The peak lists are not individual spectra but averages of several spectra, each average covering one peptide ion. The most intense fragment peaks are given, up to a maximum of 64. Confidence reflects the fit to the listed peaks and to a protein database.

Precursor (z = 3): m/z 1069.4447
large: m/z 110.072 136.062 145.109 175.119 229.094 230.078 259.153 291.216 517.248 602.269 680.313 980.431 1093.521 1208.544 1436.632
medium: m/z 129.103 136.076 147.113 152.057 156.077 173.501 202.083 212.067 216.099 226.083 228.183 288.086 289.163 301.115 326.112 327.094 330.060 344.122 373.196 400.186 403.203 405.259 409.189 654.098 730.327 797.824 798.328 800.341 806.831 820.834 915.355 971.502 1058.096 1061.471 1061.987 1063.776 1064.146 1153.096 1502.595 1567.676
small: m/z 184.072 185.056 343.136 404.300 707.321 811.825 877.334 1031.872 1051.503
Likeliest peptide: [+144.1021]-NNDNQSDNNNNNHMNNDIYHYNNNR (99%)
Modifications: an iTRAQ 4-plex tag on the N-terminus
Chemical formula: C123[13C]3H184N47[15N]O50S
Theoretical neutral mass: 3205.3123 Da
Matched intensity: 56%
Bonds covered: 16 of 24
Order taken from the database: D3-N4, S6-N12
Fragment matches: 110.07 immonium H, 136.08 immonium Y, 145.11 cleaved tag, 175.12 y1, 202.08 internal-ND-CO, 216.10 internal-QS, 229.09 internal-NN, 230.08 internal-ND, 259.15 b1, 289.16 y2, 343.14 internal-NNN, 344.12 internal-NDN, 373.20 b2, 403.20 y3, 409.19 y6^2+, 517.25 y4, 602.27 b4, 680.31 y5, 730.33 b5, 811.83 b13-NH3^2+, 877.33 b14-NH3^2+, 915.36 b7-NH3, 980.43 y7, 1063.78 precursor-NH3^3+, 1093.52 y8, 1208.54 y9, 1436.63 y11, 1502.60 b12, 1567.68 y12

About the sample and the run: Sample origin: Plasmodium falciparum. Fragmentation mode: HCD.